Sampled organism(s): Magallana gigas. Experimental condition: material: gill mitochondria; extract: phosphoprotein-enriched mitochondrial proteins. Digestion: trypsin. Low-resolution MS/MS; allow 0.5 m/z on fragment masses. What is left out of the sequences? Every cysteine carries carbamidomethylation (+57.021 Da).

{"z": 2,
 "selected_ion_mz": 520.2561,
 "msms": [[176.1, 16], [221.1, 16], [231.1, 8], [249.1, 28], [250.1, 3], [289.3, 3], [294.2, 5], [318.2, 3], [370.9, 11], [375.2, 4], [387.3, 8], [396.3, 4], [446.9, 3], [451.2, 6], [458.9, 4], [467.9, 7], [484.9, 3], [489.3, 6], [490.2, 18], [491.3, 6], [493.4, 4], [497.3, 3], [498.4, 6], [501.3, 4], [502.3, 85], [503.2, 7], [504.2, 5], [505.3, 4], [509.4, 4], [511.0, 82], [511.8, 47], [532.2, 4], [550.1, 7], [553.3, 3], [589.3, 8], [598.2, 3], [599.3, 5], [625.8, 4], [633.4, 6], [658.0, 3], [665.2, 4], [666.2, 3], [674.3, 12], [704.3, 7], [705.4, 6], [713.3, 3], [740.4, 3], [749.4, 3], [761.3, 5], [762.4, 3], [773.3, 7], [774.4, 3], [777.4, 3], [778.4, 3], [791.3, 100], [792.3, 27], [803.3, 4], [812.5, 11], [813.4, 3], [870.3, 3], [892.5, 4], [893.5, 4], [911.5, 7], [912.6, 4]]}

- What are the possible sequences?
  FTSDVDTVR [near certain, 99%]

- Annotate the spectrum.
  791.3: y7
511.0: p-H2O^2
249.1: b2
792.3: y7 iso1
490.2: y4
221.1: a2
589.3: y5
231.1: b2-H2O
704.3: y6
550.1: b5
773.3: y7-H2O
451.2: b4
491.3: y4 iso1
892.5: y8
375.2: y3
532.2: b5-H2O
665.2: b6
318.2: b3-H2O

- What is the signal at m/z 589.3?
  You are looking at y5 at m/z 589.3, which corresponds to the last 5 residues (VDTVR), charge 1+.

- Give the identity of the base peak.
  m/z 791.3 is y7: the last 7 residues (SDVDTVR), charge 1+.

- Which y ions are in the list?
  y3, y4, y5, y6, y7 and y8.